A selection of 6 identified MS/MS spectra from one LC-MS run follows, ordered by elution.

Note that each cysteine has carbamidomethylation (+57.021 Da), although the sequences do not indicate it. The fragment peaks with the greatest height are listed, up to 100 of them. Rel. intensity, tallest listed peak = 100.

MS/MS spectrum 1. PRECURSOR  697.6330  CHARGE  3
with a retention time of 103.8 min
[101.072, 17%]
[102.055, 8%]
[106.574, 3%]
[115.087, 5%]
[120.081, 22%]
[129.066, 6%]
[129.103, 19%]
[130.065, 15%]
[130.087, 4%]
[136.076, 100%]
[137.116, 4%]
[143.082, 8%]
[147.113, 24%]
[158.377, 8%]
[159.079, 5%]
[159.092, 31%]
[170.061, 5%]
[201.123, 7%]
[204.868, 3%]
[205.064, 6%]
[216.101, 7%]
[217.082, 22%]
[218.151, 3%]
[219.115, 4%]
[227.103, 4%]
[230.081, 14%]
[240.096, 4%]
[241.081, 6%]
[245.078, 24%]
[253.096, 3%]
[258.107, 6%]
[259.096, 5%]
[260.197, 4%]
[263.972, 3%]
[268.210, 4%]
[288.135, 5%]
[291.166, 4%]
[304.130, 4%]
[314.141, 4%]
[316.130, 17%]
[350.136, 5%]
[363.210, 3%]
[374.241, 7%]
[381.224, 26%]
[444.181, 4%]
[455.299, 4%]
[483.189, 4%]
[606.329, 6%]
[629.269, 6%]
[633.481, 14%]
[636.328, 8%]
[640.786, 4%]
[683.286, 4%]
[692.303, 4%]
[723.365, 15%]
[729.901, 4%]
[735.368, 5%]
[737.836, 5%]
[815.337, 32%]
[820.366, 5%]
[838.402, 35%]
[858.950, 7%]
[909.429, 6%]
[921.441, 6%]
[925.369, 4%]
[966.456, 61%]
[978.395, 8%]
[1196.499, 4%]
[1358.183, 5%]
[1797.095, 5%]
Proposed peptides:
  WEQGQADYM(ox)GADSFDNIK - 0.99
Theoretical neutral mass: 2089.8687 Da | Explained intensity: 60% | Protein match: Glycogenin-1 (GYG1, P46976) | Protein positions: 325-342
Annotated peaks: 147.113: y1; 260.197: y2; 374.241: y3; 723.365: y6; 838.402: y7; 909.429: y8; 966.456: y9; 316.130: b2; 629.269: b5; 815.337: b7; 978.395: b8; 129.103: y1-18; 130.087: y1-17; 683.286: b6-17; 288.135: a2; 129.066: int GA; 205.064: int M(ox)G; 240.096: int EQ-18; 258.107: int EQ; 350.136: int ADY; 101.072: Imm-Q; 102.055: Imm-E; 120.081: Imm-F; 136.076: Imm-Y; 159.092: Imm-W

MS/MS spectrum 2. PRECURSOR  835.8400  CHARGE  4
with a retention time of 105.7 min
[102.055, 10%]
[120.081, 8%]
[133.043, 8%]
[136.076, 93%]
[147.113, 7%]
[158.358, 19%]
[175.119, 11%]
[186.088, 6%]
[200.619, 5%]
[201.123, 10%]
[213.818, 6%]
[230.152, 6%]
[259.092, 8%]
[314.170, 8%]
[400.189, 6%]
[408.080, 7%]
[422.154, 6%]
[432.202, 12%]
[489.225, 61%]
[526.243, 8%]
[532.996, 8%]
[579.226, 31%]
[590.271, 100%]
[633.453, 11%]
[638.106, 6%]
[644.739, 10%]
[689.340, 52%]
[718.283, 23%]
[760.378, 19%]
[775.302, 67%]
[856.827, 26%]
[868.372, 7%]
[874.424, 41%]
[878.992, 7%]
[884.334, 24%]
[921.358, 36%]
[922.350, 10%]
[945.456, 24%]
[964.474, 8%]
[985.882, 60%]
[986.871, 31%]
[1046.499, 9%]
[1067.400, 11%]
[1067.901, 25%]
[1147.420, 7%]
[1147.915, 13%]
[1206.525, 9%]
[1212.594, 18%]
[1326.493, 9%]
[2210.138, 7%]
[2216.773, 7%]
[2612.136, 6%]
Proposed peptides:
  RQDSEDHSSDMFNYEEYCTANAVTGPCR picked at isotope +1 - 0.90
Theoretical neutral mass: 3338.3299 Da | Explained intensity: 81% | Protein match: Kunitz-type protease inhibitor 2 (SPINT2, O43291) | Protein positions: 116-143
Annotated peaks: 175.119: y1; 432.202: y3; 489.225: y4; 590.271: y5; 689.340: y6; 760.378: y7; 874.424: y8; 945.456: y9; 1046.499: y10; 1206.525: y11; 400.189: b3; 868.372: b7; 579.226: b10^2; 644.739: b11^2; 718.283: b12^2; 775.302: b13^2; 856.827: b14^2; 921.358: b15^2; 985.882: b16^2; 1067.400: b17^2; 1147.420: b18^2; 884.334: b22^3; 186.088: int AN; 201.123: int VT; 259.092: int EE; 422.154: int YEE; 102.055: Imm-E; 120.081: Imm-F; 133.043: Imm-C(cam); 136.076: Imm-Y; 1067.901: b17^2+i; 1147.915: b18^2+i

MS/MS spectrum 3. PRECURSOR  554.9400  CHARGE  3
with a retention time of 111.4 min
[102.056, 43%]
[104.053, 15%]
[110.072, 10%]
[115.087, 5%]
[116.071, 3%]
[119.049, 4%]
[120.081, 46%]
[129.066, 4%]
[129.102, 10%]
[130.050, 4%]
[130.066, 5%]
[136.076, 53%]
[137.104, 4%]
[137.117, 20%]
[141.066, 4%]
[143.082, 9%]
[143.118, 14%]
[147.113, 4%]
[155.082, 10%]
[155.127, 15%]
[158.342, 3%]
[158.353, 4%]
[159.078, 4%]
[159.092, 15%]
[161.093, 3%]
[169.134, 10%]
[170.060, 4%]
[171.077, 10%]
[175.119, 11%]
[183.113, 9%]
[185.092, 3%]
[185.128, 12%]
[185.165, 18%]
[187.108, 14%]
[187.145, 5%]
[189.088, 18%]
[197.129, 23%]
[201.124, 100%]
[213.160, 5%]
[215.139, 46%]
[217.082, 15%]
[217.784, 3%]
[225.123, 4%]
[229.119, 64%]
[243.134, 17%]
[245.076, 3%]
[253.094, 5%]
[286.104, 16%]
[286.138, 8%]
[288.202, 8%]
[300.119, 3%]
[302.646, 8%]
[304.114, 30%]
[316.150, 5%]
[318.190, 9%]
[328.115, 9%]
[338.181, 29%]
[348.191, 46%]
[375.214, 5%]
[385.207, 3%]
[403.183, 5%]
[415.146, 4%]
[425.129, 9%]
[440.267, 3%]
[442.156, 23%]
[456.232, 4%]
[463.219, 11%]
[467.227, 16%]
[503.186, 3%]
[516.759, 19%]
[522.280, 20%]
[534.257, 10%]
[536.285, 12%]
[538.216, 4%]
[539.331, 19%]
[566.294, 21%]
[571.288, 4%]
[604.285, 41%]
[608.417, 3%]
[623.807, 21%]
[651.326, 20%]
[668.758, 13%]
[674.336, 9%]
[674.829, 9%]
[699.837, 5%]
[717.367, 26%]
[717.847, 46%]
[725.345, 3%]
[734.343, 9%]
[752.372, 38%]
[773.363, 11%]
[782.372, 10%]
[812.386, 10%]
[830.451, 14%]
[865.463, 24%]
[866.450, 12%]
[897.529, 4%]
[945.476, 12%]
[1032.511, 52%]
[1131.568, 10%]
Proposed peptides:
  VESTDVSDLLHQ(deam)YR - 0.99
Theoretical neutral mass: 1661.7897 Da | Explained intensity: 46% | Protein match: Proteasome subunit beta type-8 (PSMB8, P28062) | Protein positions: 259-272
Annotated peaks: 175.119: y1; 338.181: y2; 467.227: y3; 604.285: y4; 302.646: y4^2; 717.367: y5; 830.451: y6; 945.476: y7; 1032.511: y8; 516.759: y8^2; 1131.568: y9; 566.294: y9^2; 623.807: y10^2; 674.336: y11^2; 717.847: y12^2; 782.372: y13^2; 229.119: b2; 316.150: b3; 773.363: y13-18^2; 201.124: a2; 286.104: int STD-18; 304.114: int STD; 403.183: int STDV; 102.056: Imm-E; 110.072: Imm-H; 136.076: Imm-Y

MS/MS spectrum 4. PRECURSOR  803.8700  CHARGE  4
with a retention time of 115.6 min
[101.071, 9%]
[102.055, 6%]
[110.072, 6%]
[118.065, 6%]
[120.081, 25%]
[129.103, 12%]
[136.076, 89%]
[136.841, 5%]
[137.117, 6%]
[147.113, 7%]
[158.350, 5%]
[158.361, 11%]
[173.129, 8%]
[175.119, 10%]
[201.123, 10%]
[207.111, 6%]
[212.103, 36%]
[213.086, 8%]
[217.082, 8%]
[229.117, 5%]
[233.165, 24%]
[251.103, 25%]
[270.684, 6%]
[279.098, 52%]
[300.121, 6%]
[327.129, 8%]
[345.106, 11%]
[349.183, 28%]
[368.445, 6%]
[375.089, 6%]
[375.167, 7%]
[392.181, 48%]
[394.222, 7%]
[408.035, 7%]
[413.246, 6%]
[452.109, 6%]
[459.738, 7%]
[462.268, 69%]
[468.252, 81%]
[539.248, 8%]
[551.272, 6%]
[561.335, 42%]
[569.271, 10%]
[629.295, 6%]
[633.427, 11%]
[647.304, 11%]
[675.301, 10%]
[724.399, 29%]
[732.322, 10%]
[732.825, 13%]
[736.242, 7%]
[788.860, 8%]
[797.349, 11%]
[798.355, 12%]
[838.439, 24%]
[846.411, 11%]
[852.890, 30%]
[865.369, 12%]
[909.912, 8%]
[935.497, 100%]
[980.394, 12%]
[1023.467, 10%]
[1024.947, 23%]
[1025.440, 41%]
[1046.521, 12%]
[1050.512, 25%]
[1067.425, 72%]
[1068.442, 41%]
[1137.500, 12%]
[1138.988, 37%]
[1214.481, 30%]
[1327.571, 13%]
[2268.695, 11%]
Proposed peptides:
  PSDEHKTDLNPDNLQGGDDLDPNYVLSSR picked at isotope +1 - 0.90
Theoretical neutral mass: 3210.4701 Da | Explained intensity: 60% | Protein match: Creatine kinase B-type (CKB, P12277) | Protein positions: 102-130
Annotated peaks: 175.119: y1; 349.183: y3; 462.268: y4; 561.335: y5; 724.399: y6; 838.439: y7; 935.497: y8; 468.252: y8^2; 1050.512: y9; 300.121: b3; 1023.467: b9; 1137.500: b10; 569.271: b10^2; 675.301: b12^2; 732.322: b13^2; 788.860: b14^2; 852.890: b15^2; 909.912: b17^2; 1024.947: b19^2; 1138.988: b21^2; 459.738: y8-17^2; 173.129: int LS-28; 201.123: int LS; 212.103: int NP; 213.086: int PD; 217.082: int TD; 229.117: int DL; 327.129: int NPD; 345.106: int GGDD; 375.167: int PNY; 101.071: Imm-Q; 102.055: Imm-E; 110.072: Imm-H; 136.076: Imm-Y; 732.825: b13^2+i; 1025.440: b19^2+i

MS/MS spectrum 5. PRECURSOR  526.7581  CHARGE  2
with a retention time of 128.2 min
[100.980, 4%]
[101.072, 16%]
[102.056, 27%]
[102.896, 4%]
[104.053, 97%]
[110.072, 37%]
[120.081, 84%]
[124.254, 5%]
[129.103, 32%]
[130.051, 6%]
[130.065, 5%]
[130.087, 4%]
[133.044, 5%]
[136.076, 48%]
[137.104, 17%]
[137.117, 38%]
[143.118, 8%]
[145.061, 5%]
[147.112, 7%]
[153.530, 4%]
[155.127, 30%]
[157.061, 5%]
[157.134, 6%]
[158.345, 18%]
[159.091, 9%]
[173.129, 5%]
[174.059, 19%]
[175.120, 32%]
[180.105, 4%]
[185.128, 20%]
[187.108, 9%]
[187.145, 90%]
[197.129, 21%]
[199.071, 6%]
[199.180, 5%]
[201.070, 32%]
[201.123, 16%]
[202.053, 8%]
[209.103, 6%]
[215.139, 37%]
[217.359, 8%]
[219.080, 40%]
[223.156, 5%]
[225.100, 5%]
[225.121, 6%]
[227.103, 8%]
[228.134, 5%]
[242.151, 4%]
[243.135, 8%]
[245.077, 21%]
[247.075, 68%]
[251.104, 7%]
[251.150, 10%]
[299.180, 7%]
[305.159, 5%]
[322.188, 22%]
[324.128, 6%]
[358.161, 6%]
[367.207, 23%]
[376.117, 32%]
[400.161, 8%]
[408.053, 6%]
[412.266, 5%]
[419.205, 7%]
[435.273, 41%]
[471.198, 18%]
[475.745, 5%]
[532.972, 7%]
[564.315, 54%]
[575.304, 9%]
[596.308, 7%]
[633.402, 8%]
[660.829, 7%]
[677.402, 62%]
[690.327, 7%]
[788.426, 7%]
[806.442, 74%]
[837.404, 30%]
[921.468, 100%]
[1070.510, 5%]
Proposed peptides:
  MDELQ(deam)LFR - 0.99
Theoretical neutral mass: 1051.5008 Da | Explained intensity: 51% | Protein match: Transitional endoplasmic reticulum ATPase (VCP, P55072) | Protein positions: 46-53
Annotated peaks: 175.120: y1; 322.188: y2; 435.273: y3; 564.315: y4; 677.402: y5; 806.442: y6; 921.468: y7; 247.075: b2; 376.117: b3; 305.159: y2-17; 788.426: y6-18; 219.080: a2; 215.139: int EL-28; 243.135: int EL; 245.077: int DE; 358.161: int DEL; 102.056: Imm-E; 104.053: Imm-M; 120.081: Imm-F

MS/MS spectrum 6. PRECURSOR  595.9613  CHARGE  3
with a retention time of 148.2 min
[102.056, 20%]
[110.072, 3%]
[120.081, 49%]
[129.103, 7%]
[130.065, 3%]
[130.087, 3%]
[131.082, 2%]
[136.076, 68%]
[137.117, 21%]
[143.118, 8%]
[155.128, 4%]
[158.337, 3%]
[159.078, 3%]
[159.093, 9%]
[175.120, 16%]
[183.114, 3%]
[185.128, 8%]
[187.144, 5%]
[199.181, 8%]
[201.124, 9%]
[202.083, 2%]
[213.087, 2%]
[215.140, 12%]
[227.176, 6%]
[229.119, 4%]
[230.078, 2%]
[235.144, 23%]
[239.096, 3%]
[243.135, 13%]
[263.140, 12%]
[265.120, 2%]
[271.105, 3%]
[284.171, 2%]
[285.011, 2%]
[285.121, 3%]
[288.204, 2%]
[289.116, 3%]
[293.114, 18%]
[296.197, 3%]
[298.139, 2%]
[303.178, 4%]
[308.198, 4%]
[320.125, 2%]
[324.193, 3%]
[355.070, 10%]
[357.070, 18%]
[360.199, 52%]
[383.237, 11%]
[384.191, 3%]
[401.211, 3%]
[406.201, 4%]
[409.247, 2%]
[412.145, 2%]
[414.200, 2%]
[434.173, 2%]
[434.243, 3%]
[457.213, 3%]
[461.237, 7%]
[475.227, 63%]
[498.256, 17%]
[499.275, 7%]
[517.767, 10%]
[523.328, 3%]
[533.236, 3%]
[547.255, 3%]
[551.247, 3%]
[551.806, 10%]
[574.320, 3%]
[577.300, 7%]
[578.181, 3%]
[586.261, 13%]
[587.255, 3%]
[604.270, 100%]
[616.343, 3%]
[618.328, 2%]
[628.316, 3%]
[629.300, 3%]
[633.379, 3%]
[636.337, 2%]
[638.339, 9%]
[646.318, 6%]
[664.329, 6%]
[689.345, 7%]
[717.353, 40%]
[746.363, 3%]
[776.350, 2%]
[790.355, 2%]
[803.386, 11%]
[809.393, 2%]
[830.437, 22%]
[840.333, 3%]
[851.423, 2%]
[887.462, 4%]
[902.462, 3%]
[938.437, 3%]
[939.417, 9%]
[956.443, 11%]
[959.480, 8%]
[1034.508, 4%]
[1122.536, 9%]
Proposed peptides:
  VYSNSIYELLEN(deam)GQR - 0.99
Theoretical neutral mass: 1784.8581 Da | Explained intensity: 62% | Protein match: Stimulator of interferon genes protein (STING1, Q86WV6) | Protein positions: 239-253
Annotated peaks: 175.120: y1; 303.178: y2; 360.199: y3; 475.227: y4; 604.270: y5; 717.353: y6; 830.437: y7; 959.480: y8; 1122.536: y9; 263.140: b2; 551.247: b5; 664.329: b6; 956.443: b8; 457.213: y4-18; 586.261: y5-18; 533.236: b5-18; 646.318: b6-18; 939.417: b8-17; 235.144: a2; 636.337: a6; 183.114: int SI-18; 199.181: int LL-28; 201.124: int SI; 202.083: int SN; 215.140: int EL-28; 227.176: int LL; 243.135: int EL; 265.120: int YE-28; 271.105: int SNS-18; 289.116: int SNS; 293.114: int YE; 406.201: int IYE; 102.056: Imm-E; 136.076: Imm-Y

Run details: The analysed material came from Homo sapiens. The sample was digested using trypsin. Peptide fragmentation: HCD.